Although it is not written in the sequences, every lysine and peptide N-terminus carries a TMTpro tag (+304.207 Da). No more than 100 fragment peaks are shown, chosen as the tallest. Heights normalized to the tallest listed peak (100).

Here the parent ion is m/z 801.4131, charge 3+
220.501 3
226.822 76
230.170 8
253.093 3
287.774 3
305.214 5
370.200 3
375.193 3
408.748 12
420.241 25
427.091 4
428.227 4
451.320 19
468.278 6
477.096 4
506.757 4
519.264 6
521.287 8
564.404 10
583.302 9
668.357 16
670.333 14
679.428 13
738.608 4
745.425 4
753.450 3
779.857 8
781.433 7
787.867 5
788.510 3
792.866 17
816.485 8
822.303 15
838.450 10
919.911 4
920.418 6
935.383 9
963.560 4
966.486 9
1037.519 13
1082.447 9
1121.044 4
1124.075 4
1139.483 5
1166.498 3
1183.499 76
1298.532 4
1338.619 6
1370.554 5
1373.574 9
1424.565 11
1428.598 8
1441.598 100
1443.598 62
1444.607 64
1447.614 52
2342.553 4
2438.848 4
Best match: YDSPAQAWDTFHDIK
Certainty: almost certain
Mods: only the fixed ones | Mass error: -1.0 ppm | Explained intensity: 17% | Backbone bonds with an ion: 11 of 14 | Organism: Bdellovibrio bacteriovorus | Precursor neutral mass: 2401.217 Da
Labelled peaks:
y1: 451.320
y2: 564.404
y3: 679.428
y4: 816.485
y4++: 408.748
y5: 963.560
b1: 468.278
b2: 583.302
b3: 670.333
b6: 966.486
b7: 1037.519
b9: 1338.619
b13++: 919.911
cleaved tag: 305.214
b13++ isotope: 920.418

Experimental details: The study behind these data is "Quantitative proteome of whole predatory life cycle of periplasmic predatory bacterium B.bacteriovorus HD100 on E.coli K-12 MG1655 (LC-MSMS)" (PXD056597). The sample was prepared from Bdellovibrio bacteriovorus HD100. Sample conditions: strain: HD100 and K-12 MG1655; material: cell pellet; genotype: wild type; medium: Ca/HEPES buffer. The peptides result from digestion with trypsin. Acquisition was done on Orbitrap Fusion Lumos.